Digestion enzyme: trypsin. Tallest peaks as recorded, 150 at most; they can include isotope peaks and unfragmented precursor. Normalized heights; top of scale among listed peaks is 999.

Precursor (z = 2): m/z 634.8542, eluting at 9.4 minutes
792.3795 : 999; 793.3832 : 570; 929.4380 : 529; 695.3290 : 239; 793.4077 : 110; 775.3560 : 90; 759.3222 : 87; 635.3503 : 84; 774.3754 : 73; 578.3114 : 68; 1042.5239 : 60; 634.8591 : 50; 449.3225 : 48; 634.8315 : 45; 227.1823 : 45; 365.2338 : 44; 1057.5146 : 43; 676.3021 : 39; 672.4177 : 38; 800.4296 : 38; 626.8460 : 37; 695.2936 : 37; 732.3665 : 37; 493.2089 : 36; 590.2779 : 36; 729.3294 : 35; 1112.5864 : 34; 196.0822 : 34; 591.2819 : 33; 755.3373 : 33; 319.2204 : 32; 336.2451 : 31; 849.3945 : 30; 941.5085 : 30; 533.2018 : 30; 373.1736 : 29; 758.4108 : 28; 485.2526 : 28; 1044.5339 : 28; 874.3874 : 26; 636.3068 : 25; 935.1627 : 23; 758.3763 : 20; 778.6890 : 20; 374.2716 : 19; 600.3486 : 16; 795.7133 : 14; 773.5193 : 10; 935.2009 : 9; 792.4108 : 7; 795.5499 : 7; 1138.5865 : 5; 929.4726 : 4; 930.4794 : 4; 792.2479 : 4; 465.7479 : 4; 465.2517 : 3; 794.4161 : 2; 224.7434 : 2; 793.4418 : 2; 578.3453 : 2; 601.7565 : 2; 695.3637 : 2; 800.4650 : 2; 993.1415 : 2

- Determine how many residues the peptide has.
  10 residues.

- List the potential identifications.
  * IIIHPGYNWR, probability 99%

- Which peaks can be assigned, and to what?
  792.3795 y6; 793.3832 y6 13C; 929.4380 y7; 695.3290 y5; 775.3560 y6-NH3; 578.3114 y9 2+; 1042.5239 y8; 1138.5865 y9-NH3

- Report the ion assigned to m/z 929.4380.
  What appears at m/z 929.4380 is y7, namely the last 7 residues (HPGYNWR), charge 1+.